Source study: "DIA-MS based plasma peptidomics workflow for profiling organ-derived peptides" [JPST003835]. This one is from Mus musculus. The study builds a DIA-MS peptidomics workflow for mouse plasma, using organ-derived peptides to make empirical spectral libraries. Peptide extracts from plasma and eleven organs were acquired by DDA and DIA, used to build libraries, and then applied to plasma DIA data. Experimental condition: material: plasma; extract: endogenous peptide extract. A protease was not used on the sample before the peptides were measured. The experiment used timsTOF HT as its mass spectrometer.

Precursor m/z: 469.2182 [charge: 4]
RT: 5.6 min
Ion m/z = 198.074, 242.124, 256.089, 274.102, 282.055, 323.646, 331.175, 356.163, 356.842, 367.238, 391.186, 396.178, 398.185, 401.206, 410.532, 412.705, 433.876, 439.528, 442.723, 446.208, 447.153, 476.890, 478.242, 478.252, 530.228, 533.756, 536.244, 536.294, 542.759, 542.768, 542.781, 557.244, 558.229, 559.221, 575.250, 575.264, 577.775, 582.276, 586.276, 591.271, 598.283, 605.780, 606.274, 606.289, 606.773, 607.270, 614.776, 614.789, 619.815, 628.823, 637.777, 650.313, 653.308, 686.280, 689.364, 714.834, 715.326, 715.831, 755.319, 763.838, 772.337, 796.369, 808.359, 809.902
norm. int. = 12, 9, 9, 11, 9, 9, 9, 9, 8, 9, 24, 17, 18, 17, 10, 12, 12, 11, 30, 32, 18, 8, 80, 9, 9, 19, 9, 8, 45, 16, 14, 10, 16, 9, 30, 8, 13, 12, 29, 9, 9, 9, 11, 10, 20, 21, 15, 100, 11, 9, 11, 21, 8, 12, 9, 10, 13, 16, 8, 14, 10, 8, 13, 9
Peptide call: KMADEAGSEAHREGETR
Chance of being right: 0.99
Modifications: none | Chemical formula: C73H120N26O30S | Calculated mass: 1872.8384 Da | Explained intensity: 56% | Bonds covered: 9 of 16 | Source protein: Fibrinogen alpha chain (Fga, E9PV24) | Residues: 524-540 | Order not shown by the fragments: K1-A3, H11-R12, E13-R17
What each peak is:
614.79,y11(2+)
478.24,y8(2+)
542.76,y9(2+)
446.21,b4
575.25,b5
442.72,y7(2+)
586.28,y10(2+)
391.19,y10(3+)
650.31,y12(2+)
533.76,y9-H2O(2+)
447.15,int. MADE
558.23,b5-NH3
763.84,y14-NH3(2+)
433.88,y12(3+)
686.28,b7-NH3
606.27,y11-NH3(2+)
274.10,int. GSE
714.83,y13(2+)
772.34,y14(2+)
557.24,b5-H2O
331.18,b3
591.27,y5
605.78,y11-H2O(2+)
323.65,b6(2+)
476.89,y13(3+)